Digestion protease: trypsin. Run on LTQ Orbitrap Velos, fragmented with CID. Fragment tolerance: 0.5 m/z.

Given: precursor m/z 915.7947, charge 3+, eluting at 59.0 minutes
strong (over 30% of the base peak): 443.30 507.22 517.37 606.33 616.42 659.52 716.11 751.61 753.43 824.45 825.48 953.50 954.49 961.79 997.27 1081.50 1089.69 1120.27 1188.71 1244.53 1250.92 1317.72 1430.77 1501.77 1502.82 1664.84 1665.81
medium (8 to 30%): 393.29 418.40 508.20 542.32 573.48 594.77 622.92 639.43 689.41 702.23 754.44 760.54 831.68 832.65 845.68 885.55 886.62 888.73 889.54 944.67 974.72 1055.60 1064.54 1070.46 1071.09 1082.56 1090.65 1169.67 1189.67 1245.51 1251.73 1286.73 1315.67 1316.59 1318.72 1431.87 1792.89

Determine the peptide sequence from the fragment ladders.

With a charge of 3+, the precursor at m/z 915.7947 amounts to 2744.362 Da as a neutral molecule.

y series | from C-terminus | start H2O + H+ (19.018):
y? 393.29: +374.27 = a gap of unknown composition
y? 507.22: +113.93 = N
y? 606.33: +99.11 = V
y? 753.43: +147.10 = a gap consistent with F, or M(+15.99)
y? 824.45: +71.02 = A
y? 953.50: +129.05 = E
y? 1081.50: +128.00 = Q
y? 1244.53: +163.03 = Y
y? 1315.67: +71.14 = A
How far from the last y ion to MH+? 1429.70 = a gap of unknown composition

b ladder as read from the N-terminus, with a proton (1.007) as the base:
b1 418.40: +417.39 = L/I with the terminal +304.21
b2 517.37: +98.97 = V
b3 616.42: +99.05 = V
b5 845.68: +229.26 = tentatively D + N, or Q + T, order unknown
b6 974.72: +129.04 = E
b7 1089.69: +114.97 = D
b8 1188.71: +99.02 = V
b9 1317.72: +129.01 = E
b10 1430.77: +113.05 = L/I
b11 1501.77: +71.00 = A
b12 1664.84: +163.07 = Y
b13 1792.89: +128.05 = Q

What the steps support is [iTRAQ8plex]-LVV[229.26]EDVELAYQEA[147.10]VN[374.27]; they leave the rest open. L = Leu or Ile.

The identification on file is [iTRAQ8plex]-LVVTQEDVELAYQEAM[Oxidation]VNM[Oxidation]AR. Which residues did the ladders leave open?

229.26 = TQ (calculated 229.106)
147.10 = M[Oxidation] (calculated 147.035)
374.27 = M[Oxidation]AR (calculated 374.174)
Calculated mass 2744.367 Da; observed 2744.362 Da.

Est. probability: 0.99
Fragment ions: y7+ (824.45) | y4+ (507.22) | b14++ (961.79) | b9++ (659.52) | b19++ (1250.92) | y8+ (953.50) | b11+ (1501.77) | b10++ (716.11) | b11++ (751.61) | y6+ (753.43) | b17++ (1120.27) | y9+ (1081.50) | y5+ (606.33) | b9+ (1317.72) | b8+ (1188.71) | y10+ (1244.53) | b3+ (616.42) | b11+ isotope (1502.82) | b10+ (1430.77) | b15++ (997.27) | b7+ (1089.69) | b12+ (1664.84) | b2+ (517.37) | y7+ isotope (825.48) | b12+ isotope (1665.81) | y8+ isotope (954.49) | b9+ isotope (1318.72) | b1+ (418.40) | y9+ isotope (1082.56) | y4+ isotope (508.20) | y10+ isotope (1245.51) | y10++ (622.92) | y6+ isotope (754.44) | b16++ (1070.46) | b8+ isotope (1189.67) | y11+ (1315.67) | b6+ (974.72) | y3+ (393.29) | b10+ isotope (1431.87) | b5+ (845.68) | y11+ isotope (1316.59) | y9-NH3+ (1064.54) | b7+ isotope (1090.65) | b13+ (1792.89)